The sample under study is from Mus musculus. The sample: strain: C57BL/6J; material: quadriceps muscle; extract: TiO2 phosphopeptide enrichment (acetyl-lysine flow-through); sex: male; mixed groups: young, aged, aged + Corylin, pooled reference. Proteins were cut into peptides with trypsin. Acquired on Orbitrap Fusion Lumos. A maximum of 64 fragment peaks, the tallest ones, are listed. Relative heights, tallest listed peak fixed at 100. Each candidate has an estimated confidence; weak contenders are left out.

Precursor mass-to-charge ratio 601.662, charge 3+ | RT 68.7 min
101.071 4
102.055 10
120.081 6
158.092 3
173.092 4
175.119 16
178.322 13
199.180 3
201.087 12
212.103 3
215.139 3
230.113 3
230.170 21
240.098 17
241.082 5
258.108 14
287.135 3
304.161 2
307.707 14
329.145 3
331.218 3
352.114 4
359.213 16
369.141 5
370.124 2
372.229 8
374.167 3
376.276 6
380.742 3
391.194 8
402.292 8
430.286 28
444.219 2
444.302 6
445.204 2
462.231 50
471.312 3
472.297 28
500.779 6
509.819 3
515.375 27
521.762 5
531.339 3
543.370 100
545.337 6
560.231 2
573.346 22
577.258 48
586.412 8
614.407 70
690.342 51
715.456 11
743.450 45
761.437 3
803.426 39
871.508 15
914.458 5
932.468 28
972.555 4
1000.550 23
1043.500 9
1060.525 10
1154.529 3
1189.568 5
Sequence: (+229.16)-K(+72.02)IAEQELLDASER (medium, 75%)
Fragment ions:
175.119,y1
304.161,y2
391.194,y3
462.231,y4
577.258,y5
690.342,y6
803.426,y7
932.468,y8
1060.525,y9
1189.568,y10
430.286,b1
543.370,b2
614.407,b3
307.707,b3++
743.450,b4
372.229,b4++
871.508,b5
1000.550,b6
500.779,b6++
158.092,y1-NH3
287.135,y2-NH3
374.167,y3-NH3
444.219,y4-H2O
445.204,y4-NH3
560.231,y5-NH3
914.458,y8-H2O
1043.500,y9-NH3
521.762,y9-H2O++
402.292,a1
515.375,a2
586.412,a3
715.456,a4
972.555,a6
173.092,int(AE-CO)
201.087,int(AE)
230.113,int(EQ-CO)
240.098,int(EQ-H2O)
258.108,int(EQ)
329.145,int(AEQ)
101.071,Imm-Q
102.055,Imm-E
230.170,intact tag